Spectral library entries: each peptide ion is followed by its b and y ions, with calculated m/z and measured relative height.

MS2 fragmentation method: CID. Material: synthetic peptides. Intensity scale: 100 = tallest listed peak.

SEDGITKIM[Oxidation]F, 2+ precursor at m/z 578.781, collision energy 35
166.086 3 y1
217.082 17 b2
313.122 19 y2
332.109 9 b3
366.182 2 b7^2
389.130 6 b4
413.231 5 y7^2
422.724 2 b8^2
426.206 16 y3
470.744 3 y8^2
496.242 60 b9^2
502.214 30 b5
535.265 2 y9^2
554.301 19 y4
603.262 7 b6
655.348 100 y5
731.357 12 b7
768.432 7 y6
825.454 14 y7
844.441 24 b8
940.481 37 y8
991.477 13 b9

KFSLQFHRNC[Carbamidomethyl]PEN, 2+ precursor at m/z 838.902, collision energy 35
276.171 4 b2
359.156 16 y3
376.211 4 b6^2
395.169 3 y6^2
463.698 7 y7^2
476.287 11 b4
519.187 7 y4
522.791 3 b8^2
579.812 4 b9^2
601.262 5 y9^2
604.345 8 b5
633.230 5 y5
657.804 4 y10^2
659.827 26 b10^2
701.320 21 y11^2
708.354 14 b11^2
751.414 15 b6
772.875 93 b12^2
774.854 100 y12^2
789.331 33 y6
888.473 25 b7
926.390 32 y7
1044.574 11 b8
1073.458 30 y8
1158.617 14 b9
1201.517 12 y9
1314.601 7 y10
1318.647 11 b10
1401.633 10 y11
1415.700 1 b11

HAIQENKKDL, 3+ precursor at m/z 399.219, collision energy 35
132.102 10 y1
209.103 37 b2
225.627 12 b4^2
247.129 12 y2
252.163 2 y4^2
290.148 5 b5^2
309.184 80 y5^2
322.187 68 b3
347.169 2 b6^2
373.706 20 y6^2
375.224 15 y3
411.217 7 b7^2
437.735 10 y7^2
450.246 29 b4
475.264 68 b8^2
494.277 46 y8^2
503.319 12 y4
529.796 100 y9^2
532.778 71 b9^2
579.289 44 b5
617.362 7 y5
746.404 2 y6
821.426 12 b7
874.463 5 y7

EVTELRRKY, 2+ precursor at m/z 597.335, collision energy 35
310.176 1 y2
311.693 2 y4^2
368.235 8 y5^2
442.751 14 b7^2
466.277 3 y3
483.280 1 y7^2
506.799 100 b8^2
532.814 13 y8^2
728.394 2 b6
884.495 1 b7

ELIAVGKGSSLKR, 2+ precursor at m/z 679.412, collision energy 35
243.134 8 b2
303.214 10 y2
356.218 8 b3
384.734 8 b8^2
416.298 5 y3
427.255 13 b4
428.250 4 b9^2
466.288 10 y9^2
471.766 2 b10^2
501.806 34 y10^2
503.330 6 y4
526.324 7 b5
528.308 2 b11^2
558.348 37 y11^2
583.345 4 b6
590.362 34 y5
592.356 2 b12^2
614.890 34 y12^2
647.383 73 y6
711.440 3 b7
768.461 3 b8
775.478 18 y7
832.500 100 y8
855.493 2 b9
931.568 30 y9
942.525 1 b10
1002.605 29 y10
1055.609 2 b11
1115.690 5 y11
1183.704 21 b12

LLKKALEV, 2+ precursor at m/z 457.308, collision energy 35
227.175 25 b2
242.186 1 b4^2
247.129 3 y2
334.247 3 b6^2
344.224 17 y6^2
355.270 2 b3
360.213 2 y3
398.768 24 b7^2
400.766 36 y7^2
431.250 2 y4
483.365 3 b4
554.402 7 b5
559.345 23 y5
667.487 23 b6
687.440 100 y6
796.529 12 b7
800.524 10 y7

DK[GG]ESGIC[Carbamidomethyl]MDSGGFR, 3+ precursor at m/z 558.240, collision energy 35
175.119 7 y1
218.619 2 y4^2
244.111 9 b3^2
262.135 4 y5^2
287.627 1 b4^2
316.138 2 b5^2
319.648 2 y6^2
322.187 7 y2
358.172 25 b2
372.680 14 b6^2
379.209 12 y3
385.169 23 y7^2
436.230 47 y4
452.695 65 b7^2
465.184 100 y8^2
487.215 35 b3
518.215 40 b8^2
521.726 6 y9^2
523.262 83 y5
550.237 26 y10^2
574.247 13 b4
575.729 43 b9^2
593.753 20 y11^2
619.245 32 b10^2
631.268 12 b5
638.289 56 y6
647.756 15 b11^2
658.274 29 y12^2
676.266 12 b12^2
744.352 55 b6
749.800 10 b13^2
769.330 39 y7
779.343 7 y13^2
904.383 17 b7
929.360 12 y8
1099.466 1 y10
1150.450 1 b9

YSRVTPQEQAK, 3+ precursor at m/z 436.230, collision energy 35
147.113 1 y1
218.150 1 y2
251.103 2 b2
304.164 27 b5^2
346.208 3 y3
350.685 100 y6^2
352.690 7 b6^2
401.209 4 y7^2
407.204 6 b3
416.719 18 b7^2
475.251 25 y4
481.241 5 b8^2
506.272 4 b4
528.793 6 y9^2
545.270 2 b9^2
572.309 15 y10^2
580.788 4 b10^2
603.310 10 y5
607.320 43 b5
700.362 34 y6

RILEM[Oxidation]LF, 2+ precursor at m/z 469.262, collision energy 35
166.086 36 y1
270.192 1 b2
279.170 16 y2
330.181 15 b5^2
383.277 8 b3
386.723 24 b6^2
426.206 7 y3
512.319 9 b4
555.248 5 y4
659.354 46 b5
668.332 2 y5
772.439 100 b6

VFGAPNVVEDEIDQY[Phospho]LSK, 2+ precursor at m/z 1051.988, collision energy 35
304.166 2 b3
347.229 4 y3
375.203 2 b4
586.298 2 b6
590.259 6 y4
685.367 9 b7
709.808 2 y11^2
718.317 8 y5
759.342 1 y12^2
784.435 10 b8
816.364 2 y13^2
833.344 19 y6
864.890 100 y14^2
900.409 11 y15^2
913.478 5 b9
928.919 28 y16^2
946.428 12 y7
1002.454 24 y17^2
1028.505 19 b10
1075.471 7 y8
1157.547 3 b11
1190.498 22 y9
1270.631 7 b12
1319.540 22 y10
1385.658 8 b13
1418.609 34 y11
1513.717 4 b14
1517.677 5 y12
1631.720 4 y13
1728.773 20 y14
1756.747 2 b15
1856.831 2 y16
1869.831 3 b16
1956.863 1 b17

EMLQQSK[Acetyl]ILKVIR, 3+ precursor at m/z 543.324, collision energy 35
258.187 5 y4^2
261.090 3 b2
288.203 2 y2
314.729 3 y5^2
371.271 8 y6^2
374.174 2 b3
387.271 5 y3
456.324 64 y7^2
499.840 63 y8^2
502.233 1 b4
515.366 5 y4
563.869 100 y9^2
627.898 48 y10^2
628.450 18 y5
684.440 30 y11^2
727.426 1 b12^2
741.535 1 y6

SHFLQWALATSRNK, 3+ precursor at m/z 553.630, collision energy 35
225.098 14 b2
243.129 2 b4^2
261.156 3 y2
338.690 3 y6^2
372.167 7 b3
395.233 6 y7^2
400.198 2 b6^2
417.257 6 y3
430.751 2 y8^2
435.716 5 b7^2
485.251 2 b4
492.259 4 b8^2
504.289 6 y4
523.791 8 y9^2
527.777 3 b9^2
578.301 3 b10^2
587.820 3 y10^2
605.337 10 y5
613.309 4 b5
621.817 1 b11^2
644.362 26 y11^2
676.374 15 y6
699.867 3 b12^2
717.896 100 y12^2
756.889 3 b13^2
789.458 6 y7
799.389 3 b6
860.495 3 y8
870.426 7 b7
983.510 2 b8

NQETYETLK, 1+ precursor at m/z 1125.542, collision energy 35
361.245 21 y3
372.151 12 b3
473.199 23 b4
490.287 46 y4
636.262 13 b5
653.350 61 y5
754.398 100 y6
765.305 32 b6
866.353 38 b7
883.441 56 y7
979.437 39 b8
1011.499 17 y8